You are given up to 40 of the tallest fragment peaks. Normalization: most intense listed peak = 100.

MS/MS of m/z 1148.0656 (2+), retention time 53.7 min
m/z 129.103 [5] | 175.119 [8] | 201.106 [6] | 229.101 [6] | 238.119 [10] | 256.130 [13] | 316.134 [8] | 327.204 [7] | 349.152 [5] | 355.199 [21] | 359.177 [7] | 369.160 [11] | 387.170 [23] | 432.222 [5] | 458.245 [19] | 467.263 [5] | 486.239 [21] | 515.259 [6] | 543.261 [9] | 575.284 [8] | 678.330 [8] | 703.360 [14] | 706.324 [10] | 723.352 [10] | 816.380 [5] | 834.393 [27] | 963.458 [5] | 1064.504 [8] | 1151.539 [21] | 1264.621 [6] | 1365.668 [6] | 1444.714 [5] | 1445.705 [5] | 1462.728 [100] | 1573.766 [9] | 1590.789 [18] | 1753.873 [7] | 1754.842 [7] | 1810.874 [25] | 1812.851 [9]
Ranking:
1) FKEEDGIDYAAVTVQ[Deamidated]LPGGER [very low, 35%]
2) FKEEDGIDYAAVTVQLPGGER as its M+1 isotope [very low, 5%]
3) none of these [low, 60%]
Observed mass: 2294.117 Da
Ions assigned, taking the likeliest candidate: 834.393: b15^2+, 175.119: y1, 515.259: y5

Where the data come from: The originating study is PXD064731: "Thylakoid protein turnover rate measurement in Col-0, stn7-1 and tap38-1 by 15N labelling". Species sampled: Arabidopsis thaliana. Sample details: strain: Col-0; genotype: wild type; treatment: 15N metabolic labelling. The peptides come from proteins digested with trypsin. The instrument in this experiment was Orbitrap Exploris 240; ions were fragmented by HCD.